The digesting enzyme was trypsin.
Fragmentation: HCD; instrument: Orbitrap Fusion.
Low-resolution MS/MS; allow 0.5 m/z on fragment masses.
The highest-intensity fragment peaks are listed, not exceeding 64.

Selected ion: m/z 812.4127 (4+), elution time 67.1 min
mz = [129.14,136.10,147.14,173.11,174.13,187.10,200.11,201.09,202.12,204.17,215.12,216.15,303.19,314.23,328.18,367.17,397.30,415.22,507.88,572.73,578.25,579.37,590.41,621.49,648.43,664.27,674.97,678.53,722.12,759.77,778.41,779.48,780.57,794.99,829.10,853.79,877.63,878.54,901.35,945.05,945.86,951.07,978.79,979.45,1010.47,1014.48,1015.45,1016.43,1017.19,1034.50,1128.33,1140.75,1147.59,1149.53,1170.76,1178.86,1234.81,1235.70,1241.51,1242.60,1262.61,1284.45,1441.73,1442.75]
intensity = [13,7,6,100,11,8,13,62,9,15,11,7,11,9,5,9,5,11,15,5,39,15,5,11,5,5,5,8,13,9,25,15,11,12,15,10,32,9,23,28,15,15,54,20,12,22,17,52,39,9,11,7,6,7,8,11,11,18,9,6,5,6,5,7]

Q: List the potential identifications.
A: TVITMAADRGAFIDQSQSLNIHVAEPNYGK
Confidence: 99%
Not ruled out: n/a

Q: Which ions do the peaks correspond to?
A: y1-H2O (129.14), imm. Y (136.10), y1 (147.14), a2 (173.11), y2-NH3 (187.10), b2 (201.09), y2 (204.17), b3 (314.23), y3 (367.17), b4-H2O (397.30), b4 (415.22), y9^2 (507.88), y5 (578.25), y5 13C (579.37), y11^2 (621.49), y7 (778.41), y7 13C (779.48), y15^2 (829.10), y23^3 (853.79), y8 or y24^3 (877.63), y25^3 (901.35), y26^3 (945.05), y27^3 (978.79), y9 (1014.48), y9 13C (1015.45), b10 or y28^3 (1016.43), b29^3 (1034.50), b12 or b23^2 (1234.81), y11 (1241.51), y11 13C (1242.60), y13 (1441.73)

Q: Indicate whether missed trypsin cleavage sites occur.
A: n = 1; after R9.

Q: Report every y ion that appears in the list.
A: y1, y2, y3, y5, y7, y9, y11, y13, y15, y23, y25, y26 and y27.

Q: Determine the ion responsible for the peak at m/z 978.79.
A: That's y27^3 at m/z 978.79, in other words the last 27 residues (TMAADRGAFIDQSQSLNIHVAEPNYGK), charge 3+.